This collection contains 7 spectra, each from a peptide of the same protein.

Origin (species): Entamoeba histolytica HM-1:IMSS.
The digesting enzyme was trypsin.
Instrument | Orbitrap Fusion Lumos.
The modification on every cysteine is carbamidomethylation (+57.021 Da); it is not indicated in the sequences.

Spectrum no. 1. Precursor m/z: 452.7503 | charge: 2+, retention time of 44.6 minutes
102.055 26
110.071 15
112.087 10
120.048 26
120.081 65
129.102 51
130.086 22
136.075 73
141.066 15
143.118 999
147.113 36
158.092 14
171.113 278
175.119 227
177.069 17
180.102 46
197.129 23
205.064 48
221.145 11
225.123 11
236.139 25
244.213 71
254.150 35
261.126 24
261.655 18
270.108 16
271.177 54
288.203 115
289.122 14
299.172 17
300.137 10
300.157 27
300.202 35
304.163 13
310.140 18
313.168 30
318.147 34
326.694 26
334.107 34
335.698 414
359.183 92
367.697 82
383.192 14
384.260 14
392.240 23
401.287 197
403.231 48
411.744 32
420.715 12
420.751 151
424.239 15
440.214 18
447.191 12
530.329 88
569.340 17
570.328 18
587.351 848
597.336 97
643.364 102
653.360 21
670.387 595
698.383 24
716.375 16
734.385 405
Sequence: GLM[Oxidation]GEIIR - 99%
Peak assignments:
mz,ion
102.055,immonium E
112.087,immonium R-NH3
143.118,a2
158.092,y1-NH3
171.113,b2
175.119,y1
177.069,internal M[Oxidation]G-CO
205.064,internal M[Oxidation]G
254.150,b3-CH4SO
261.126,internal LM[Oxidation]
271.177,y2-NH3
288.203,y2
300.137,b3-H2O
300.157,internal GEI
318.147,b3
334.107,internal M[Oxidation]GE
335.698,y6-CH4SO 2+
359.183,y6-NH3 2+
367.697,y6 2+
384.260,y3-NH3
392.240,y7-CH4SO 2+
401.287,y3
420.751,parent-CH4SO 2+
424.239,y7 2+
440.214,b5-CH4SO
447.191,internal LM[Oxidation]GE
530.329,y4
569.340,y5-H2O
570.328,y5-NH3
587.351,y5
670.387,y6-CH4SO
716.375,y6-H2O
734.385,y6

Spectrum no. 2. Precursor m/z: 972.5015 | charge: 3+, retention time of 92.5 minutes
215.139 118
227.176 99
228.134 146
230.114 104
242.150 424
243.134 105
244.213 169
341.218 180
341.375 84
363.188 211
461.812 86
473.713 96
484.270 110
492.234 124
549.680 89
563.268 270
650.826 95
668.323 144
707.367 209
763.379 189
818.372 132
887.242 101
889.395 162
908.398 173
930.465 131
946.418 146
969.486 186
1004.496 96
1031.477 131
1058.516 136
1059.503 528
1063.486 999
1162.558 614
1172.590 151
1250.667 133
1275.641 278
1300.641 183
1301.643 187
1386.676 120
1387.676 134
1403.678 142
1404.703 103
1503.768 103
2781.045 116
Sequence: EILQM[Oxidation]EEGLLQIVQLVGQDSLAETDK - 98%
Peak assignments:
mz,ion
215.139,a2
227.176,internal IL
228.134,internal VQ
242.150,internal LQ
243.134,b2
341.218,internal QIV
363.188,y3
484.270,b4
492.234,y4
563.268,y5
763.379,y7
889.395,b7
946.418,b8
1059.503,b9
1063.486,y10
1162.558,y11
1172.590,b10
1275.641,y12
1300.641,b11
1301.643,b11 M+1
1386.676,y13-NH3
1387.676,y13-NH3 M+1
1403.678,y13

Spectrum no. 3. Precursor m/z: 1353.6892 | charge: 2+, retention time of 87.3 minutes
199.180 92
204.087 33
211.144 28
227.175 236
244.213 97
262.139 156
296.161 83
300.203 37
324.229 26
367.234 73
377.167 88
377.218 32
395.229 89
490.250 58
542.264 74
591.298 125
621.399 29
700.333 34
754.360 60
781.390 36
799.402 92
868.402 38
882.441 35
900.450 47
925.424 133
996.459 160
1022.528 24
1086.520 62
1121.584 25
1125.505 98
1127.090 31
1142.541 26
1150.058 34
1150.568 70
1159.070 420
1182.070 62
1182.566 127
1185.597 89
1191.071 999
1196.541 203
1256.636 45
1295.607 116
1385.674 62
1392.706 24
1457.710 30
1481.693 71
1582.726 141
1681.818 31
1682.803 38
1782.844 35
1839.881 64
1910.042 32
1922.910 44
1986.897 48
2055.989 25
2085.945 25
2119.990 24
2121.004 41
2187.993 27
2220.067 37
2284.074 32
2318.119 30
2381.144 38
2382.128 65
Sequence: ILVPPTVM[Oxidation]GTVTWVAEAGNYTLDDK - 99%
Peak assignments:
mz,ion
199.180,a2
227.175,b2
262.139,y2
296.161,internal PPT
377.167,y3
395.229,internal VPPT
490.250,y4
542.264,internal PPTVM[Oxidation]
591.298,y5
621.399,b6
754.360,y6
868.402,y7
925.424,y8
996.459,y9
1125.505,y10
1142.541,y21 2+
1159.070,y22-CH4SO 2+
1182.070,y22-H2O 2+
1182.566,y22-NH3 2+
1191.071,y22 2+
1196.541,y11
1295.607,y12
1481.693,y13
1582.726,y14
1681.818,y15
1782.844,y16
1839.881,y17
1922.910,y18-CH4SO
1986.897,y18
2220.067,y21-CH4SO
2284.074,y21
2381.144,y22
2382.128,y22 M+1

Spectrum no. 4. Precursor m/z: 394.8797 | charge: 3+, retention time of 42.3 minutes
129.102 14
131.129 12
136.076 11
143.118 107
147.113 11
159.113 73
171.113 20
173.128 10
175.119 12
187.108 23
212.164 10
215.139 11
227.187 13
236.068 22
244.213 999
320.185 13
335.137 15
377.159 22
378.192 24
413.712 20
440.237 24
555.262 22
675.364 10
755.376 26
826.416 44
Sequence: GISVASLDHQR - 99%
Peak assignments:
mz,ion
143.118,a2
171.113,b2
175.119,y1
378.192,y6 2+
413.712,y7 2+
440.237,y3
555.262,y4
755.376,y6
826.416,y7

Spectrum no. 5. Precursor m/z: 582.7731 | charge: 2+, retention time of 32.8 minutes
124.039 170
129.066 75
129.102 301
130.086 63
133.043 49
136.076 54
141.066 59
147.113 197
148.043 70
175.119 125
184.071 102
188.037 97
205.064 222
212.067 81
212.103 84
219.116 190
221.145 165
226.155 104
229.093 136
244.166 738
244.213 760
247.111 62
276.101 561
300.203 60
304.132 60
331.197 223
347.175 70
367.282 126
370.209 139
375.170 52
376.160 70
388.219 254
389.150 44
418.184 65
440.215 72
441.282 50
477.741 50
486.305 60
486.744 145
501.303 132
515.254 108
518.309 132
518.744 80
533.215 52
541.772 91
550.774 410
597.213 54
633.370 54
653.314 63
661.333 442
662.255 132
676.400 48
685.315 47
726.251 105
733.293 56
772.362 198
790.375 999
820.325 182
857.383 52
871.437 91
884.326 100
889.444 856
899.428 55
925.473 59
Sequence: AGM[Oxidation]VECLGSPK - 99%
Peak assignments:
mz,ion
129.066,b2
129.102,y1-H2O
130.086,y1-NH3
133.043,immonium C(cam)
147.113,y1
205.064,internal GM[Oxidation]
212.103,b3-CH4SO
219.116,internal M[Oxidation]V-CO
226.155,y2-H2O
244.166,y2
247.111,internal M[Oxidation]V
276.101,b3
304.132,internal GM[Oxidation]V
331.197,y3
347.175,a4
370.209,y4-H2O
375.170,b4
388.219,y4
389.150,internal VEC
440.215,b5-CH4SO
486.744,y9-CH4SO 2+
501.303,y5
518.744,y9 2+
550.774,parent-CH4SO 2+
661.333,y6
772.362,y7-H2O
790.375,y7
857.383,b9-CH4SO
871.437,y8-H2O
889.444,y8

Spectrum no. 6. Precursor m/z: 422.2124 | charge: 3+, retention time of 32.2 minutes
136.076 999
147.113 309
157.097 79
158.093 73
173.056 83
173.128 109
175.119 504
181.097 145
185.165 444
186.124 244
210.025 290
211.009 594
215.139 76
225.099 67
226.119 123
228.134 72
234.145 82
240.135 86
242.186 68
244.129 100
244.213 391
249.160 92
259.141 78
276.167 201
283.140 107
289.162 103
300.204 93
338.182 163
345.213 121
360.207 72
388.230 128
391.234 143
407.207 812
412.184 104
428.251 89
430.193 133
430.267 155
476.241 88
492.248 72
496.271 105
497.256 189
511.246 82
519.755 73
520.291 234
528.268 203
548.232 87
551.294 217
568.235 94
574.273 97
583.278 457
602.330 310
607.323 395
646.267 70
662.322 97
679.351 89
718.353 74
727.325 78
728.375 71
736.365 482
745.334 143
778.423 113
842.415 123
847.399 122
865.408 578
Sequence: VGDKEESIMTR - 99%
Peak assignments:
mz,ion
157.097,b2
158.093,y1-NH3
175.119,y1
244.129,a3
259.141,y2-NH3
276.167,y2
407.207,y3
430.193,internal GDKE
497.256,y8 2+
511.246,b5-H2O
520.291,y4
574.273,y10-H2O 2+
583.278,y10 2+
607.323,y5
718.353,y6-H2O
727.325,b7-H2O
736.365,y6
745.334,b7
847.399,y7-H2O
865.408,y7

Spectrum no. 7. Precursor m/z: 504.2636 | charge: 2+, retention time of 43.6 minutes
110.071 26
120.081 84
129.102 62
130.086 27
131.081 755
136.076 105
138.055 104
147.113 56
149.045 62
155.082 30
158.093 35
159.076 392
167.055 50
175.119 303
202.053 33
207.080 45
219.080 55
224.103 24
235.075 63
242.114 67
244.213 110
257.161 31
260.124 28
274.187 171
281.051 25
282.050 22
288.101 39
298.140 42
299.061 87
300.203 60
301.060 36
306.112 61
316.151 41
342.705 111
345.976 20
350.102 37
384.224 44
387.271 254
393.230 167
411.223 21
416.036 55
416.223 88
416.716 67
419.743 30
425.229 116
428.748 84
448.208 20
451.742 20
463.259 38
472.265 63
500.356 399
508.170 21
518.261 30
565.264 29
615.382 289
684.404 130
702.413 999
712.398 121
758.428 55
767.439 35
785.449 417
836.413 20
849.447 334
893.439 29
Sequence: SAM[Oxidation]SDLLVR - 99%
Peak assignments:
mz,ion
131.081,a2
158.093,y1-NH3
159.076,b2
175.119,y1
207.080,internal M[Oxidation]S-CO
219.080,internal AM[Oxidation]
235.075,internal M[Oxidation]S
242.114,b3-CH4SO
257.161,y2-NH3
274.187,y2
288.101,b3-H2O
298.140,internal SDL-H2O
306.112,b3
316.151,internal SDL
342.705,y6-H2O 2+
350.102,internal M[Oxidation]SD
387.271,y3
393.230,y7-CH4SO 2+
416.223,y7-H2O 2+
416.716,y7-NH3 2+
425.229,y7 2+
451.742,y8-H2O 2+
472.265,parent-CH4SO 2+
500.356,y4
508.170,b5
615.382,y5
684.404,y6-H2O
702.413,y6
785.449,y7-CH4SO
849.447,y7

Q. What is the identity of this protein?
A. H(+)-transporting two-sector ATPase (EHI_043010, A0A8U0WNY3).

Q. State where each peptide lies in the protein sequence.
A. GLMGEIIR (43-50), GISVASLDHQR (115-125), ILVPPTVMGTVTWVAEAGNYTLDDK (158-182), VGDKEESIMTR (290-300), AGMVECLGSPK (381-391), EILQMEEGLLQIVQLVGQDSLAETDK (473-498), SAMSDLLVR (563-571).

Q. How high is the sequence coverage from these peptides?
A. 101 of 607 residues covered (17%).